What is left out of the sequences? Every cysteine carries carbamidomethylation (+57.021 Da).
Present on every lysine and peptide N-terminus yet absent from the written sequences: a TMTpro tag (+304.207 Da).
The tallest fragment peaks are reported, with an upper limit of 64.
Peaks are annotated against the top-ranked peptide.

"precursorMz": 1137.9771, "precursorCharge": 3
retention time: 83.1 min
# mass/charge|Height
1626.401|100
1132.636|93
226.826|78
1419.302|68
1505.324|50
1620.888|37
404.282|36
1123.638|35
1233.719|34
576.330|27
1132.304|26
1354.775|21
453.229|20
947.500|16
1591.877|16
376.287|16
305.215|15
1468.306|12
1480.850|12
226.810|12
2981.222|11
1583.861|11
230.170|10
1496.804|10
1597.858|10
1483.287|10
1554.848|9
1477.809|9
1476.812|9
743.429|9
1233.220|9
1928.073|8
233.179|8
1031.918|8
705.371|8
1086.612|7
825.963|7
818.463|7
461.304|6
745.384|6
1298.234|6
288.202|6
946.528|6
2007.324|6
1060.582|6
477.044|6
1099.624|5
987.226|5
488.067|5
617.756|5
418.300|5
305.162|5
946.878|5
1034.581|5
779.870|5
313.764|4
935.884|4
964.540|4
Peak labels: {"453.229": "y3 +MFR", "1233.220": "y19++", "404.282": "b1 +V", "461.304": "b2 +G", "576.330": "b3 +D", "705.371": "b4 +E", "818.463": "b5 +I", "947.500": "b6 +E", "1060.582": "b7 +I", "305.162": "y2-NH3", "376.287": "a1", "1132.304": "parent-NH3+++", "305.215": "intact tag", "1132.636": "parent-NH3+++ isotope"}
Possible sequences:
1. VGDEIEIIGIRPTQKTTVTGIEMFR - fairly high, 90%
Modifications: only the fixed ones
Monoisotopic mass: 3410.9093 Da
Mass error: +0.1 ppm
Intensity explained: 29%
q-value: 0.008
From protein: Elongation factor Tu (tuf, A0A150WGC6)
Protein positions: 241-265
Taxon: Bdellovibrio bacteriovorus

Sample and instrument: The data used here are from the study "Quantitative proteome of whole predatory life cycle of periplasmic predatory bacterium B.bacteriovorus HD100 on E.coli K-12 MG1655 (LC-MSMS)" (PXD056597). The origin of the sample is Bdellovibrio bacteriovorus HD100. Conditions of this sample: strain: HD100 and K-12 MG1655; material: cell pellet; genotype: wild type; medium: Ca/HEPES buffer. The proteins were cleaved with trypsin. What were the spectra measured on? Orbitrap Fusion Lumos.